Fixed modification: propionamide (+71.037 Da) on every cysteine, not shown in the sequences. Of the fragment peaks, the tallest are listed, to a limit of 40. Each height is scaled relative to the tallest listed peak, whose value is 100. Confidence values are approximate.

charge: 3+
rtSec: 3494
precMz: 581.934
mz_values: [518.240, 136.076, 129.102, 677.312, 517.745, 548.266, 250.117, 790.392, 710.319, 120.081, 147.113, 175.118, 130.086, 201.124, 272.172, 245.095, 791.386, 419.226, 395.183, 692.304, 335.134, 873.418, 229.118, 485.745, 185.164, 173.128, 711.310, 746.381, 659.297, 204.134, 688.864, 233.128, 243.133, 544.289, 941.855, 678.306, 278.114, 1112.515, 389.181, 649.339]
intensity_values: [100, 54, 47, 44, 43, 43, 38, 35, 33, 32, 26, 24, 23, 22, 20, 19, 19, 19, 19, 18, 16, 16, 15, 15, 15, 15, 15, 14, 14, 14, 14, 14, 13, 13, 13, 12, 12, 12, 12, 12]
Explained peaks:
- 147.11: y1
- 204.13: y2
- 419.23: y5
- 548.27: y6
- 677.31: y7
- 790.39: y8
- 517.75: y10(2+)
- 710.32: b6
- 129.10: y1-18
- 130.09: y1-17
- 659.30: y7-18
- 485.75: y10-64(2+)
- 692.30: b6-18
- 243.13: internal LE
- 245.10: internal PM[+15.9949]
- 120.08: imm F
- 136.08: imm Y
Proposed peptide: NPYSFTPM[+15.9949]LEEGTGGK
Confidence: 90%
Lower-ranked matches: n/a
Chemical formula: C76H114N18O27S; Intensity explained: 52%; Cleavages seen: 7 of 15; Order not shown by the fragments: N1-T6, P7-M8, G12-G14

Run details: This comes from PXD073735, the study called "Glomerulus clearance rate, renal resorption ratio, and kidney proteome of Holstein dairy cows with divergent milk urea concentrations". Species: Bos taurus. Sample details: strain: German Holstein; material: kidney cortex and medulla; medium: total mixed ration, 15% crude protein. The protease used was trypsin. Acquisition was done on Q Exactive HF.